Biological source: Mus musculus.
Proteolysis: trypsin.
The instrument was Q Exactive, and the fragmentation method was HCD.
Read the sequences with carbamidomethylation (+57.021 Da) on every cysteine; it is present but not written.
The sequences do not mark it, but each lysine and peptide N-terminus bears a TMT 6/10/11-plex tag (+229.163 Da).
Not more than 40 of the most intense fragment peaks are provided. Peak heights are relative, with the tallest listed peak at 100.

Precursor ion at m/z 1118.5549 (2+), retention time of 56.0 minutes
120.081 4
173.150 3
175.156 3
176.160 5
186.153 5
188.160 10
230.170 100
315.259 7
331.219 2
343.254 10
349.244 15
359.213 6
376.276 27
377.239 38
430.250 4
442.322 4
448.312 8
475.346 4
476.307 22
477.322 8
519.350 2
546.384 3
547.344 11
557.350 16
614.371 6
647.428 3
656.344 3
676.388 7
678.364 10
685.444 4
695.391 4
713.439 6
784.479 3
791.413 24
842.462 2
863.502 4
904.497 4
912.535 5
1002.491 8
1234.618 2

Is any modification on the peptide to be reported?
Modified: yes (dioxidation on W12).

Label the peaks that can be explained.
{"y1 +K": 376.276, "y2 +T": 477.322, "y3 +W[Dioxidation]": 695.391, "y4 +F": 842.462, "y5 +C": 1002.491, "b1 +F": 377.239, "b2 +V": 476.307, "b3 +A": 547.344, "b4 +E": 676.388, "b5 +D": 791.413, "b6 +L": 904.497, "b9 +SQD": 1234.618, "y3-NH3": 678.364, "a1": 349.244, "a2": 448.312, "a3": 519.350, "Imm-F": 120.081, "cleaved tag": 230.170}

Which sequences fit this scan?
FVAEDLSQDCFW[Dioxidation]TK
Confidence: fairly confident

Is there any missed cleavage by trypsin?
Missed cleavages: none.